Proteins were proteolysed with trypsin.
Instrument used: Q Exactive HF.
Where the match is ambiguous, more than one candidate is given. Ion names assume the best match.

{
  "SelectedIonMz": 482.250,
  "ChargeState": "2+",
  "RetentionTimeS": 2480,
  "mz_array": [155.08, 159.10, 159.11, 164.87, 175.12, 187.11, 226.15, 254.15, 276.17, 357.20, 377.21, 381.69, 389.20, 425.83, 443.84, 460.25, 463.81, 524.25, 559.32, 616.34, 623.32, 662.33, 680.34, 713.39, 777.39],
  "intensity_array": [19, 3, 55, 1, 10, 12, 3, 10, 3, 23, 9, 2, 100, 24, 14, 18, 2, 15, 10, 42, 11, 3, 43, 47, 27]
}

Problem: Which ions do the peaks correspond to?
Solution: 175.12 = y1+ +R | 276.17 = y2+ +T | 377.21 = y3+ +T | 524.25 = y4+ +M[+15.9949] | 623.32 = y5+ +V | 680.34 = y6+ +G | 777.39 = y7+ +P | 389.20 = y7++ | 187.11 = b2+ +SV | 460.25 = y4-CH4SO+ | 559.32 = y5-CH4SO+ | 616.34 = y6-CH4SO+ | 662.33 = y6-H2O+ | 713.39 = y7-CH4SO+ | 357.20 = y7-CH4SO++ | 159.11 = a2+ | 155.08 = int. PG | 254.15 = int. VPG

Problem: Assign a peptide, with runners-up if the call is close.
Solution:
  SVPGVM[+15.9949]TTR (0.99)

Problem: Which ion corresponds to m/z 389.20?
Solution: The signal at m/z 389.20 corresponds to y7++, namely the last 7 residues (PGVMTTR), charge 2+.

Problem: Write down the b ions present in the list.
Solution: b2.

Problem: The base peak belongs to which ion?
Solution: Assignment for m/z 389.20: y7++, i.e. the last 7 residues (PGVMTTR), charge 2+.